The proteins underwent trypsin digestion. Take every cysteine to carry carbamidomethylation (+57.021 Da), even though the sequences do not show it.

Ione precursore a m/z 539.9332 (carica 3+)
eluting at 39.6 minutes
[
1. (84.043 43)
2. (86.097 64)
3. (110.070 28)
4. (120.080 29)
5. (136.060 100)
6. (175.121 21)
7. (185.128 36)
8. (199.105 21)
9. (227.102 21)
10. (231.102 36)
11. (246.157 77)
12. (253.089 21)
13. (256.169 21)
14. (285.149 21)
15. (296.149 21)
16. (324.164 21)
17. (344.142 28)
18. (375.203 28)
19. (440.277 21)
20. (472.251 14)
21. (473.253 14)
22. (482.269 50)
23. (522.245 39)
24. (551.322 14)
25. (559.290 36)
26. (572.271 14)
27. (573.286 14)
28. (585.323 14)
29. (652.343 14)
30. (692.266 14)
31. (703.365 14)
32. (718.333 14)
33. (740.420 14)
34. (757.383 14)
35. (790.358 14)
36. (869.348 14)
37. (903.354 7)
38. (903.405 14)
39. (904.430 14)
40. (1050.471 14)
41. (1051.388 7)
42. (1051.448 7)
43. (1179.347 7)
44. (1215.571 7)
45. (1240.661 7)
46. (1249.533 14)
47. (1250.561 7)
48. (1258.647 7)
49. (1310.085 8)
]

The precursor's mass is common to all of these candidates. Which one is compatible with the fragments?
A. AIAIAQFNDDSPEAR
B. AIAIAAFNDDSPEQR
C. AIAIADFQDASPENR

Choice A, AIAIAQFNDDSPEAR. For the b and y ions, the match counts are 11 for A, 5 for B and 5 for C.

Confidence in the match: 0.99
Explained peaks:
y2	246.157
Imm-L/I	86.097
Imm-E-H2O	84.043
b2	185.128
y5	559.290
Imm-F	120.080
y3	375.203
y1	175.121
b3	256.169
b5	440.277
y4	472.251
b6-NH3	551.322
y8	903.405
y9	1050.471
y11	1249.533